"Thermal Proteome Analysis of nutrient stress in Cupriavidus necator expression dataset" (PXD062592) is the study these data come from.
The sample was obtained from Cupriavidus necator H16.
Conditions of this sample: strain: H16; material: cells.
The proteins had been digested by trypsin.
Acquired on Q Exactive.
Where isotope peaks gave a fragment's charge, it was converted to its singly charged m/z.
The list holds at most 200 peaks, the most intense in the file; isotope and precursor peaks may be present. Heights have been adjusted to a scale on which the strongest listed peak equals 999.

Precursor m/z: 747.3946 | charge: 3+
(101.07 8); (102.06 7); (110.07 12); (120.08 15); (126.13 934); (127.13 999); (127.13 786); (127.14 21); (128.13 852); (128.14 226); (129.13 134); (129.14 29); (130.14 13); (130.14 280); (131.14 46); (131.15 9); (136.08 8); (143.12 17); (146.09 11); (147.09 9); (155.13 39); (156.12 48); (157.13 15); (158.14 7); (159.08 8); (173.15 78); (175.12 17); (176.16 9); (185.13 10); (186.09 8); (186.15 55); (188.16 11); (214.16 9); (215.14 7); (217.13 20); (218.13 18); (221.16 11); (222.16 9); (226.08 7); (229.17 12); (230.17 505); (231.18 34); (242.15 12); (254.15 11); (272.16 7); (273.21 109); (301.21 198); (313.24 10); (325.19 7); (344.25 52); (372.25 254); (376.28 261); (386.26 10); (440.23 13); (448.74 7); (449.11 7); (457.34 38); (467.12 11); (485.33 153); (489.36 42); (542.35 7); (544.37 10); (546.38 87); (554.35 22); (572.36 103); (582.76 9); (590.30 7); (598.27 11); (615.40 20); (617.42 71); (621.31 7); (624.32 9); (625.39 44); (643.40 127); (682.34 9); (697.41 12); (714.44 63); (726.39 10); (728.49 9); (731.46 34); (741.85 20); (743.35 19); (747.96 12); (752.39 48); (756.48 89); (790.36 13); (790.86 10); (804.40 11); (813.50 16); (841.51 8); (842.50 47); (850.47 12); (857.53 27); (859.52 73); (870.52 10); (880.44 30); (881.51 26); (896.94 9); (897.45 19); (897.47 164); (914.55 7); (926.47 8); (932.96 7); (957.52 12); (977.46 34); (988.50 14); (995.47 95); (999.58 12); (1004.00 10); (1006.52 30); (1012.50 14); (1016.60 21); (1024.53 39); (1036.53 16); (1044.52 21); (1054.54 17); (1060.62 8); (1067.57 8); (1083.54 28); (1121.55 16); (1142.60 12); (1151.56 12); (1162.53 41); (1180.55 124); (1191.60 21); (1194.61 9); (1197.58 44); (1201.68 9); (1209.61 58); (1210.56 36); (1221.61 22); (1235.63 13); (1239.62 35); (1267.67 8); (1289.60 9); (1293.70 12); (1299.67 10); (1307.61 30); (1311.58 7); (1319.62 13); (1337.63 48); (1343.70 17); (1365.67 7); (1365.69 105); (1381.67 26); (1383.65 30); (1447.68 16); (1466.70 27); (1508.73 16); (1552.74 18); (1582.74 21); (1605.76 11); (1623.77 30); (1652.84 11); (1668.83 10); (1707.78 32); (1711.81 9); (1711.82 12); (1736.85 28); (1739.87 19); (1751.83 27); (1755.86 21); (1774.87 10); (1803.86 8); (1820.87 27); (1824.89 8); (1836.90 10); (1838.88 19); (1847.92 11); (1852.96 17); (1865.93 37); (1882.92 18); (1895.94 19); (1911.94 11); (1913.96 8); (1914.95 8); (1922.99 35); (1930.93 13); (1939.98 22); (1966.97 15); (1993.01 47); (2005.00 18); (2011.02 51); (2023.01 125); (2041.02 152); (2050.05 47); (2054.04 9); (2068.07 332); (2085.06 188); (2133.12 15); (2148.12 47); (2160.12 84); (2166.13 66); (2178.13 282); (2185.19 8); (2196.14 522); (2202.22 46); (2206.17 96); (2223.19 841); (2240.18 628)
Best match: (tmt)-AAISALTGENADQNAGIK(tmt) with a potassium ion in place of a proton (+37.956 Da); the site is not settled - highly likely
Source protein: Chaperonin GroEL (groEL, Q0KDR7); Position in protein: 424-441; Observed mass: 2239.162 Da
Peak labels: 101.07 (immonium Q); 102.06 (immonium E); 126.13 (reporter ion); 127.13 (reporter ion); 127.13 (reporter ion); 127.14 (reporter ion); 128.13 (reporter ion); 128.14 (reporter ion); 129.13 (reporter ion); 129.14 (reporter ion); 130.14 (reporter ion); 130.14 (reporter ion); 131.14 (reporter ion); 131.15 (reporter ion); 230.17 (whole tag); 231.18 (whole tag isotope); 242.15 (internal AGI); 254.15 (internal AIS-H2O); 272.16 (internal AIS); 273.21 (a1); 301.21 (b1); 344.25 (a2); 372.25 (b2); 376.28 (y1); 457.34 (a3); 485.33 (b3); 489.36 (y2); 544.37 (a4); 546.38 (y3); 554.35 (b4-H2O); 572.36 (b4); 615.40 (a5); 617.42 (y4); 625.39 (b5-H2O); 643.40 (b5); 714.44 (y5-NH3); 728.49 (a6); 731.46 (y5); 756.48 (b6); 842.50 (y6-NH3); 857.53 (b7); 859.52 (y6); 914.55 (b8); 926.47 (y16-NH3++); 995.47 (y7-NH3); 1012.50 (y7); 1083.54 (y8); 1180.55 (y9-NH3); 1197.58 (y9); 1381.67 (b12); 1383.65 (y11); 1466.70 (y12-H2O); 1605.76 (b14-H2O); 1623.77 (b14); 1668.83 (y14); 1751.83 (b16); 1755.86 (y15); 1939.98 (y17); 2240.18 (precursor)